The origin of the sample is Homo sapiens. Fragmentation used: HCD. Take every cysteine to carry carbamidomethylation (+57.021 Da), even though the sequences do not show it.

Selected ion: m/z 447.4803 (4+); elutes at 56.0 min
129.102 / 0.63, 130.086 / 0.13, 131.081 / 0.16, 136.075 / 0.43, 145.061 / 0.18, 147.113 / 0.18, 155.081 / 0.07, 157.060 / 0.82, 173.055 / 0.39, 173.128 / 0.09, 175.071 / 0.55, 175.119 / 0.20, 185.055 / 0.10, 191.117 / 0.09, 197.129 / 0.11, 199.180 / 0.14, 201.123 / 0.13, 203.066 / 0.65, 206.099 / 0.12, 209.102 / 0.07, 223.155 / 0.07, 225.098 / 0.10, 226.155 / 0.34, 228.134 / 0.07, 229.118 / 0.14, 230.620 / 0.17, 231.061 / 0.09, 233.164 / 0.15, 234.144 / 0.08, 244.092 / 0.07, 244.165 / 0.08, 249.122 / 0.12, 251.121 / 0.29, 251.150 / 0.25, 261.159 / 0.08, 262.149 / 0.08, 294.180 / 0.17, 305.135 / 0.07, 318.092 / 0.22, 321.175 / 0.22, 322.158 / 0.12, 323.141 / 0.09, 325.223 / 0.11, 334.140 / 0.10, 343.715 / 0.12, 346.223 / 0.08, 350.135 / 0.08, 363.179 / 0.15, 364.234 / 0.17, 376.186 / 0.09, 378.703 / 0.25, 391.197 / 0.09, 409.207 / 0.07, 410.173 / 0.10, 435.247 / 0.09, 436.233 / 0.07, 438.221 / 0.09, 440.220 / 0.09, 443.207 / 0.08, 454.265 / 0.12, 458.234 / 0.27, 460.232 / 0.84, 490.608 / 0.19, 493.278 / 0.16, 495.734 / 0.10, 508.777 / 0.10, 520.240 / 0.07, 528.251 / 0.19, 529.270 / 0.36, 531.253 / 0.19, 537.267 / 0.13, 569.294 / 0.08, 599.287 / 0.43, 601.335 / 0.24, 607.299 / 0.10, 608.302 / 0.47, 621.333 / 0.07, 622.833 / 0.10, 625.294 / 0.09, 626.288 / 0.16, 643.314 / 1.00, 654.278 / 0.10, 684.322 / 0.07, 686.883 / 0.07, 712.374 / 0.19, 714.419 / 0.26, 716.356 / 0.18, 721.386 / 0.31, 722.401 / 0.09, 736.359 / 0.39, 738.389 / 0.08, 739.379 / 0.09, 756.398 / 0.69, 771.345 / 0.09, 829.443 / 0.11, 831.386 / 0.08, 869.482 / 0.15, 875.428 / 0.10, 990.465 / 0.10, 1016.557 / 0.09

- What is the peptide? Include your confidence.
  {"SDDPKVEFLLNAHSSK": "99%"}

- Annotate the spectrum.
  m/z 643.314: y_6
m/z 756.398: y_7
m/z 203.066: b_2
m/z 129.102: y_1-H2O
m/z 175.071: a_2
m/z 529.270: y_5
m/z 458.234: y_4
m/z 714.419: int(PKVEFL)
m/z 378.703: y_7(2+)
m/z 601.335: int(PKVEF)
m/z 318.092: b_3
m/z 321.175: y_3
m/z 490.608: y_13(3+)
m/z 147.113: y_1
m/z 626.288: y_6-NH3
m/z 869.482: y_8
m/z 130.086: y_1-NH3
m/z 454.265: int(PKVE)
m/z 322.158: y_6(2+)
m/z 325.223: int(PKV)
m/z 622.833: y_11(2+)
m/z 508.777: y_9(2+)
m/z 185.055: b_2-H2O
m/z 1016.557: y_9
m/z 739.379: y_7-NH3
m/z 771.345: b_7
m/z 435.247: y_8(2+)
m/z 376.186: int(VEF)
m/z 440.220: y_4-H2O
m/z 738.389: y_7-H2O
m/z 234.144: y_2
m/z 686.883: y_12(2+)

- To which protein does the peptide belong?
  Collagen alpha-3(VI) chain (COL6A3, P12111), residues 1277 to 1292.

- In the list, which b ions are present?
  b2, b3 and b7.

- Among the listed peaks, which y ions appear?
  y1, y2, y3, y4, y5, y6, y7, y8, y9, y11, y12 and y13.